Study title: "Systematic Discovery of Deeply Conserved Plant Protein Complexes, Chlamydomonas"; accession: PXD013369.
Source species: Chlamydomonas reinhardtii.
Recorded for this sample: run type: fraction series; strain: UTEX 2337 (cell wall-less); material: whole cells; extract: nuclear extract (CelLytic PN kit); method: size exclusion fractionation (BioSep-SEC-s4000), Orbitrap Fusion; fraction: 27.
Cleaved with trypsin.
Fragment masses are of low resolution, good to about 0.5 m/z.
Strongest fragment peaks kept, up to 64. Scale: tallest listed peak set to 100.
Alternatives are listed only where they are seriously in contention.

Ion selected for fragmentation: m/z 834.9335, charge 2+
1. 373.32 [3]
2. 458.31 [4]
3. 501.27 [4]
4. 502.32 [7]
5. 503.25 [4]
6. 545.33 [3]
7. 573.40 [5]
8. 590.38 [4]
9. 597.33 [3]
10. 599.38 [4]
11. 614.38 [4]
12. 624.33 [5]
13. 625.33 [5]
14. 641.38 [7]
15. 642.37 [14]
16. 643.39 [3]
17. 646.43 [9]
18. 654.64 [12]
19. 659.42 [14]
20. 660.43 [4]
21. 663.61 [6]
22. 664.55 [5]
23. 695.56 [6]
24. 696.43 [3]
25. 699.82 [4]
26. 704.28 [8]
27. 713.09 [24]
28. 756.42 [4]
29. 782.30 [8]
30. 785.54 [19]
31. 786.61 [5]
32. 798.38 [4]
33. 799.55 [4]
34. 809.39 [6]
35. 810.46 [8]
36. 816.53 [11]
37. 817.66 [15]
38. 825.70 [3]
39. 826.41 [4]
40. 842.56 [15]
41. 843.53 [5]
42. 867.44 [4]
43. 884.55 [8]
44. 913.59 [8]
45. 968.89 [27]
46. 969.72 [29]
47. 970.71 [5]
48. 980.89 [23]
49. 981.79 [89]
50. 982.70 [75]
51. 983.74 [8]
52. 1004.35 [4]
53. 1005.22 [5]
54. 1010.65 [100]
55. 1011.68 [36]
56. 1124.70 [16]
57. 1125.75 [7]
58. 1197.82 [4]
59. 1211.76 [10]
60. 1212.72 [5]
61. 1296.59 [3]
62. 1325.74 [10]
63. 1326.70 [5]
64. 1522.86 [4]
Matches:
1. LMVNSNPAGPDAELLK (prob. 0.99)
Modifications: none; Molecular formula: C72H121N19O24S; Monoisotopic mass: 1667.8553 Da; Mass error: -1.7 ppm; Share of listed intensity explained: 50%; Backbone bonds with an ion: 12 of 15; Protein's organism: Chlamydomonas reinhardtii; Stretches of unproven order: L1-M2, P10-D11
Matched peaks:
373.32	y3
458.31	b4
502.32	y4
545.33	b5
573.40	y5
641.38	b6-H2O
642.37	b6-NH3
643.39	b6-NH3 iso1
654.64	y13-H2O++
659.42	b6
660.43	b6 iso1
663.61	y13++
713.09	y14++
756.42	b7
785.54	y7
786.61	y7 iso1
799.55	a8
810.46	b8-NH3
842.56	y8
843.53	y8 iso1
867.44	b9-NH3
884.55	b9
913.59	y9
1010.65	y10
1011.68	y10 iso1
1124.70	y11
1125.75	y11 iso1
1211.76	y12
1212.72	y12 iso1
1296.59	b13
1325.74	y13
1326.70	y13 iso1
1522.86	b15